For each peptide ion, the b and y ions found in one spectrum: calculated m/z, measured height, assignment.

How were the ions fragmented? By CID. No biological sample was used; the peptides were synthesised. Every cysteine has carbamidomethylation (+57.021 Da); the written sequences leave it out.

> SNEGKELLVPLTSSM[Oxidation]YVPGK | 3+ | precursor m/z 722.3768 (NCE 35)
(1520.8392,1) [y14],
(1455.7689,1) [b14],
(1368.7369,1) [b13],
(1281.7048,1) [b12],
(1195.6028,2) [y11],
(1180.6572,1) [b11],
(1098.5499,1) [y10],
(1067.5731,1) [b10],
(1039.5455,1) [y19^2],
(1010.0088,3) [b19^2],
(985.4659,1) [y9],
(982.5241,2) [y18^2],
(970.5204,23) [b9],
(932.9717,100) [b17^2],
(918.0028,1) [y17^2],
(889.4921,2) [y16^2],
(884.4182,6) [y8],
(883.4375,17) [b16^2],
(871.4520,4) [b8],
(825.4446,1) [y15^2],
(801.9058,1) [b15^2],
(797.3862,2) [y7],
(758.3679,1) [b7],
(728.3881,1) [b14^2],
(710.3542,8) [y6],
(704.3812,6) [y13^2],
(684.8721,2) [b13^2],
(645.2839,1) [b6],
(641.3561,4) [b12^2],
(598.3050,14) [y11^2],
(590.8323,3) [b11^2],
(563.3188,1) [y5],
(549.7786,1) [y10^2],
(534.2902,1) [b10^2],
(516.2413,1) [b5],
(493.2366,1) [y9^2],
(485.7638,1) [b9^2],
(436.2296,1) [b8^2],
(400.2554,3) [y4],
(399.1967,1) [y7^2],
(379.6876,1) [b7^2],
(331.1248,1) [b3],
(323.1456,1) [b6^2],
(301.1870,35) [y3],
(282.1630,1) [y5^2],
(204.1343,1) [y2]

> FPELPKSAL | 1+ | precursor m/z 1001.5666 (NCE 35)
(870.4720,73) [b8],
(854.4982,6) [y8],
(799.4349,15) [b7],
(757.4454,11) [y7],
(712.4028,23) [b6],
(628.4028,37) [y6],
(584.3079,3) [b5],
(515.3188,100) [y5],
(487.2551,16) [b4],
(418.2660,5) [y4],
(374.1711,3) [b3],
(290.1711,1) [y3]

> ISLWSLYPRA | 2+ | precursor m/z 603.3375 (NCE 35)
(1092.5836,6) [y9],
(1005.5516,15) [y8],
(960.5189,3) [b8],
(892.4676,48) [y7],
(863.4662,28) [b7],
(706.3882,82) [y6],
(700.4028,35) [b6],
(619.3562,32) [y5],
(587.3188,10) [b5],
(558.8137,11) [b9^2],
(546.7955,2) [y9^2],
(506.2722,100) [y4],
(503.2794,27) [y8^2],
(500.2867,29) [b4],
(446.7374,3) [y7^2],
(343.2088,75) [y3],
(314.2074,5) [b3],
(310.1818,1) [y5^2],
(246.1561,3) [y2],
(201.1234,3) [b2]

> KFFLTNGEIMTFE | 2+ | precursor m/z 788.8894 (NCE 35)
(1448.6766,1) [y12],
(1429.7184,5) [b12],
(1301.6083,8) [y11],
(1282.6500,3) [b11],
(1181.6023,2) [b10],
(1154.5398,1) [y10],
(1050.5619,2) [b9],
(1041.4557,2) [y9],
(940.4081,1) [y8],
(937.4778,1) [b8],
(826.3651,3) [y7],
(808.4352,1) [b7],
(769.3437,1) [y6],
(751.4138,1) [b6],
(715.3629,100) [b12^2],
(641.8287,8) [b11^2],
(640.3011,2) [y5],
(637.3708,1) [b5],
(591.3048,1) [b10^2],
(536.3231,1) [b4],
(527.2170,1) [y4],
(469.2425,1) [b8^2],
(423.2391,1) [b3],
(396.1765,1) [y3],
(376.2105,1) [b6^2],
(295.1288,2) [y2],
(276.1707,1) [b2]

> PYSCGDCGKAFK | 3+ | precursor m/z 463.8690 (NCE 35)
(1129.4764,1) [y10],
(1096.4187,1) [b10],
(1042.4445,1) [y9],
(1025.3815,1) [b9],
(897.2866,1) [b8],
(882.4138,4) [y8],
(840.2651,1) [b7],
(825.3923,1) [y7],
(710.3654,4) [y6],
(680.2344,13) [b6],
(646.7736,49) [y11^2],
(622.2472,5) [b11^2],
(565.2419,100) [y10^2],
(565.2075,100) [b5],
(550.3348,5) [y5],
(548.7130,2) [b10^2],
(521.7259,12) [y9^2],
(513.1944,1) [b9^2],
(508.1860,2) [b4],
(493.3133,1) [y4],
(441.7105,3) [y8^2],
(413.1998,1) [y7^2],
(365.2183,5) [y3],
(355.6863,31) [y6^2],
(348.1554,4) [b3],
(294.1812,2) [y2],
(275.6710,1) [y5^2],
(261.1234,11) [b2],
(247.1603,1) [y4^2],
(183.1128,1) [y3^2],
(147.1128,2) [y1]

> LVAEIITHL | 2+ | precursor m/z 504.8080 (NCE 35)
(895.5247,2) [y8],
(877.5142,12) [b8],
(796.4564,100) [y7],
(740.4553,3) [b7],
(725.4192,12) [y6],
(639.4076,6) [b6],
(596.3766,15) [y5],
(526.3235,11) [b5],
(483.2926,26) [y4],
(448.2660,2) [y8^2],
(439.2607,43) [b8^2],
(413.2395,10) [b4],
(398.7318,4) [y7^2],
(370.2085,10) [y3],
(298.6920,1) [y5^2],
(284.1969,6) [b3],
(269.1608,4) [y2],
(242.1499,1) [y4^2],
(213.1598,30) [b2]

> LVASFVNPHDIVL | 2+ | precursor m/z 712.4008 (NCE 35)
(1310.7103,1) [y12],
(1292.6997,3) [b12],
(1211.6418,18) [y11],
(1193.6313,28) [b11],
(1140.6047,12) [y10],
(1080.5472,8) [b10],
(1053.5728,11) [y9],
(965.5203,2) [b9],
(906.5043,30) [y8],
(828.4614,1) [b8],
(807.4359,40) [y7],
(731.4086,9) [b7],
(693.3930,27) [y6],
(655.8588,5) [y12^2],
(646.8535,100) [b12^2],
(617.3657,21) [b6],
(606.3246,15) [y11^2],
(597.3193,64) [b11^2],
(596.3402,10) [y5],
(570.8060,1) [y10^2],
(540.7773,11) [b10^2],
(527.2900,2) [y9^2],
(518.2973,11) [b5],
(483.2638,1) [b9^2],
(459.2813,1) [y4],
(404.2216,1) [y7^2],
(371.2289,3) [b4],
(347.2001,1) [y6^2],
(344.2544,1) [y3],
(284.1969,3) [b3],
(231.1703,4) [y2],
(213.1598,3) [b2]

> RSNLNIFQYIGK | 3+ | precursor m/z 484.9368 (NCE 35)
(1136.5847,3) [b9],
(982.5356,1) [y8],
(973.5214,1) [b8],
(868.4927,17) [y7],
(845.4628,3) [b7],
(755.4086,100) [y6],
(698.3944,54) [b6],
(653.8488,6) [b11^2],
(648.8510,3) [y11^2],
(625.3380,61) [b10^2],
(608.3402,83) [y5],
(605.3350,8) [y10^2],
(585.3104,90) [b5],
(568.7960,26) [b9^2],
(548.3135,2) [y9^2],
(480.2816,15) [y4],
(471.2674,22) [b4],
(434.7500,25) [y7^2],
(423.2350,45) [b7^2],
(378.2080,59) [y6^2],
(358.1833,18) [b3],
(349.7008,90) [b6^2],
(317.2183,8) [y3],
(304.6738,8) [y5^2],
(293.1588,25) [b5^2],
(244.1404,4) [b2],
(240.6445,1) [y4^2],
(236.1373,6) [b4^2],
(204.1343,27) [y2],
(159.1128,1) [y3^2],
(147.1128,1) [y1]

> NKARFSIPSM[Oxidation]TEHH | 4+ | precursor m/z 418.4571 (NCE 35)
(1001.5527,1) [b9],
(914.5207,1) [b8],
(854.3461,1) [y7],
(817.4679,11) [b7],
(758.3723,1) [b13^2],
(757.2933,2) [y6],
(704.3839,1) [b6],
(689.8428,4) [b12^2],
(679.3195,1) [y11^2],
(670.2614,8) [y5],
(625.3215,4) [b11^2],
(617.3518,2) [b5],
(574.7977,9) [b10^2],
(527.7347,2) [y9^2],
(523.2260,100) [y4],
(519.5928,15) [y13^3],
(505.9173,61) [b13^3],
(501.2800,78) [b9^2],
(476.8945,41) [y12^3],
(470.2834,2) [b4],
(460.2310,6) [b12^3],
(457.7640,17) [b8^2],
(453.2154,3) [y11^3],
(427.6767,20) [y7^2],
(422.1783,5) [y3],
(401.1817,21) [y10^3],
(383.5342,11) [b10^3],
(379.1503,2) [y6^2],
(352.6956,5) [b6^2],
(352.1589,5) [y9^3],
(335.6343,21) [y5^2],
(334.5224,5) [b9^3],
(323.1483,3) [y8^3],
(314.1823,4) [b3],
(309.1795,7) [b5^2],
(305.5117,4) [b8^3],
(293.1357,20) [y2],
(273.1608,1) [b7^3],
(262.1166,10) [y4^2],
(253.1026,20) [y6^3],
(243.1452,3) [b2],
(235.4661,4) [b6^3],
(224.0920,1) [y5^3],
(206.4555,1) [b5^3],
(175.0802,1) [y4^3],
(156.0768,32) [y1],
(147.0715,3) [y2^2],
(141.3976,1) [y3^3]

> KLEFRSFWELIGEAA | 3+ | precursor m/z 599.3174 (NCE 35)
(1336.7048,1) [b10],
(1223.6207,1) [b9],
(1122.5466,1) [y10],
(1094.5781,1) [b8],
(1035.5145,1) [y9],
(908.4988,1) [b7],
(888.4462,1) [y8],
(853.9487,61) [b14^2],
(818.4301,100) [b13^2],
(761.4304,1) [b6],
(753.9088,5) [b12^2],
(725.3981,35) [b11^2],
(713.3617,1) [y12^2],
(702.3668,1) [y7],
(674.3984,1) [b5],
(668.8561,6) [b10^2],
(639.8275,1) [y11^2],
(612.3140,1) [b9^2],
(573.3243,1) [y6],
(547.7927,1) [b8^2],
(518.2973,1) [b4],
(460.2402,1) [y5],
(454.7531,1) [b7^2],
(381.2189,1) [b6^2],
(371.2289,1) [b3],
(347.1561,3) [y4],
(337.7029,1) [b5^2],
(290.1347,1) [y3],
(242.1863,1) [b2],
(186.1181,1) [b3^2]

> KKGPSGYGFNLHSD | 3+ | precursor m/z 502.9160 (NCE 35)
(1149.6051,1) [b11],
(1096.4694,1) [y10],
(1036.5210,1) [b10],
(1009.4374,2) [y9],
(952.4159,3) [y8],
(922.4781,3) [b9],
(789.3526,97) [y7],
(775.4097,12) [b8],
(732.3311,43) [y6],
(718.3882,27) [b7],
(689.8229,30) [y13^2],
(687.3517,11) [b13^2],
(643.8356,100) [b12^2],
(625.7755,24) [y12^2],
(597.2647,5) [y11^2],
(585.2627,92) [y5],
(575.3062,22) [b11^2],
(555.3250,17) [b6],
(548.7383,2) [y10^2],
(518.7642,9) [b10^2],
(498.3035,2) [b5],
(476.7116,16) [y8^2],
(471.2198,27) [y4],
(461.7427,52) [b9^2],
(411.2714,5) [b4],
(395.1799,20) [y7^2],
(388.2085,16) [b8^2],
(366.6692,25) [y6^2],
(359.6978,42) [b7^2],
(358.1357,34) [y3],
(314.2187,4) [b3],
(293.1350,5) [y5^2],
(278.1661,3) [b6^2],
(257.1972,3) [b2],
(249.6554,1) [b5^2],
(236.1135,1) [y4^2],
(221.0768,30) [y2],
(206.1394,2) [b4^2]

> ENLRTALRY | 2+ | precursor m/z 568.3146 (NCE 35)
(1006.5792,1) [y8],
(954.5479,1) [b8],
(892.5363,1) [y7],
(798.4468,18) [b7],
(779.4523,1) [y6],
(685.3628,4) [b6],
(623.3511,29) [y5],
(614.3256,2) [b5],
(522.3035,12) [y4],
(513.2780,6) [b4],
(503.7932,79) [y8^2],
(477.7776,100) [b8^2],
(451.2664,8) [y3],
(446.7718,7) [y7^2],
(390.2298,2) [y6^2],
(357.1768,1) [b3],
(343.1850,1) [b6^2],
(338.1823,6) [y2],
(312.1792,1) [y5^2],
(257.1426,1) [b4^2],
(244.0928,3) [b2],
(182.0812,4) [y1]

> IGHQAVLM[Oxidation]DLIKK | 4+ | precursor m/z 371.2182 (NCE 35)
(1094.5663,1) [b10],
(981.4822,1) [b9],
(876.5223,1) [y7],
(866.4553,1) [b8],
(763.4382,1) [y6],
(719.4199,1) [b7],
(668.3763,1) [b12^2],
(656.3763,1) [y11^2],
(616.4028,2) [y5],
(606.3358,1) [b6],
(587.8469,4) [y10^2],
(547.7868,1) [b10^2],
(523.8176,3) [y9^2],
(507.2674,2) [b5],
(501.3759,1) [y4],
(491.2448,8) [b9^2],
(488.2990,5) [y8^2],
(456.9271,100) [y12^3],
(438.7648,12) [y7^2],
(437.9200,2) [y11^3],
(433.7313,1) [b8^2],
(392.2336,1) [y10^3],
(388.2918,4) [y3],
(382.2227,2) [y6^2],
(360.2136,2) [b7^2],
(349.5475,2) [y9^3],
(325.8684,1) [y8^3],
(308.1717,2) [b3],
(303.6715,1) [b6^2],
(292.8456,2) [y7^3],
(275.2078,1) [y2],
(255.1509,1) [y6^3],
(254.1373,1) [b5^2],
(251.1916,4) [y4^2],
(218.6188,1) [b4^2],
(171.1128,1) [b2],
(154.5895,1) [b3^2],
(147.1128,1) [y1],
(138.1075,1) [y2^2],
(130.1021,1) [y3^3]

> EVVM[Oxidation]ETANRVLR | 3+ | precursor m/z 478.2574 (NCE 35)
(1258.6460,1) [b11],
(1145.5619,1) [b10],
(890.3924,1) [b8],
(829.5002,1) [y7],
(776.3495,1) [b7],
(728.4526,1) [y6],
(705.3124,1) [b6],
(657.4155,1) [y5],
(652.3612,3) [y11^2],
(629.8267,5) [b11^2],
(604.2647,2) [b5],
(602.8270,31) [y10^2],
(573.2846,5) [b10^2],
(553.2928,100) [y9^2],
(543.3726,3) [y4],
(523.7504,3) [b9^2],
(479.7751,12) [y8^2],
(475.2221,1) [b4],
(415.2538,27) [y7^2],
(387.2714,9) [y3],
(364.7299,28) [y6^2],
(329.2114,10) [y5^2],
(328.1867,3) [b3],
(288.2030,7) [y2],
(272.1899,4) [y4^2],
(229.1183,3) [b2],
(194.1394,1) [y3^2],
(175.1190,8) [y1]